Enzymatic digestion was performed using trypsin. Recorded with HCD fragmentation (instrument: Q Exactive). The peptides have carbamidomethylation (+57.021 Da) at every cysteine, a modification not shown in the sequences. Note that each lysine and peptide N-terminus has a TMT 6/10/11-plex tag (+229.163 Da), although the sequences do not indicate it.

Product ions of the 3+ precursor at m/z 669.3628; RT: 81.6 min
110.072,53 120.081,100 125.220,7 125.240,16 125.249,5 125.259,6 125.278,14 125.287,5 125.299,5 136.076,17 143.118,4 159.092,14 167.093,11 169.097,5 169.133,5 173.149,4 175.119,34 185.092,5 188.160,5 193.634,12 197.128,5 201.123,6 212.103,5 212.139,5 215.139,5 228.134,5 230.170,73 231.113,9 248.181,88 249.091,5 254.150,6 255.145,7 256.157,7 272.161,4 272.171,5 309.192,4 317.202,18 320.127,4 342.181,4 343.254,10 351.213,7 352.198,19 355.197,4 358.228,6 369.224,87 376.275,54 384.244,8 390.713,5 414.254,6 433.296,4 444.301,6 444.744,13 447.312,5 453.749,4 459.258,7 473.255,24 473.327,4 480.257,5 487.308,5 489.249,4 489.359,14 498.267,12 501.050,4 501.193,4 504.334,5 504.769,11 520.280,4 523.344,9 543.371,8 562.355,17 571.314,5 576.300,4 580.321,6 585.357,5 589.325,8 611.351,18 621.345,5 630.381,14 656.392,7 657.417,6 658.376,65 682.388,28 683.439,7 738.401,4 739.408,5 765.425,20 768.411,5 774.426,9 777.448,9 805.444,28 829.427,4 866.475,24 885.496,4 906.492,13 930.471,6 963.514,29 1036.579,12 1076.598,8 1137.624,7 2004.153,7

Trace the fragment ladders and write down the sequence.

The precursor's neutral mass is 2005.067 Da, given m/z 669.3628 and charge 3+.

y series, C-terminal residue first, counted from water plus a proton (19.018):
y1 175.119: +156.101 = R
y2 272.171: +97.052 = P
y3 369.224: +97.053 = P
y4 498.267: +129.043 = E
y5 611.351: +113.084 = L/I
y6 682.388: +71.037 = A
y7 829.427: +147.039 = M(+15.99)
y8 930.471: +101.044 = T
From the last y ion to the intact peptide (MH+): 1075.60 = unidentified residues

b series, read from the N-terminus, beginning at a proton (1.007):
b1 317.202: +316.195 = S with the terminal +229.16
b2 414.254: +97.052 = P
b4 658.376: +244.122 = possibly F + P, or L/I + M (order not shown)
b5 805.444: +147.068 = F
b6 906.492: +101.048 = T
b7 963.514: +57.022 = G
b8 1076.598: +113.084 = L/I

That gives SP[gap 244.122]FTGLTM[Oxidation]ALEPPR; these steps do not settle the rest. Any L could be I.

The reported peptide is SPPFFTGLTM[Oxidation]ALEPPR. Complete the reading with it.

244.122 Da is PF, whose residues add up to 244.121.
Whole peptide: calculated 2005.055 Da, measured 2005.067.

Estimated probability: 0.90
Labelled peaks: 120.08 = F immonium; 175.12 = y1; 230.17 = tag ion; 254.15 = int TGL-H2O; 255.15 = y2-NH3; 272.16 = int TGL; 272.17 = y2; 317.20 = b1; 320.13 = int TM[Oxidation]A; 342.18 = int PPF; 351.21 = y3-H2O; 352.20 = y3-NH3; 369.22 = y3; 414.25 = b2; 480.26 = y4-H2O; 489.25 = int PPFF; 498.27 = y4; 611.35 = y5; 630.38 = a4; 658.38 = b4; 682.39 = y6; 765.43 = y7-CH4SO; 777.45 = a5; 805.44 = b5; 829.43 = y7; 866.48 = y8-CH4SO; 906.49 = b6; 930.47 = y8; 963.51 = b7; 1036.58 = y10-CH4SO; 1076.60 = b8; 1137.62 = y11-CH4SO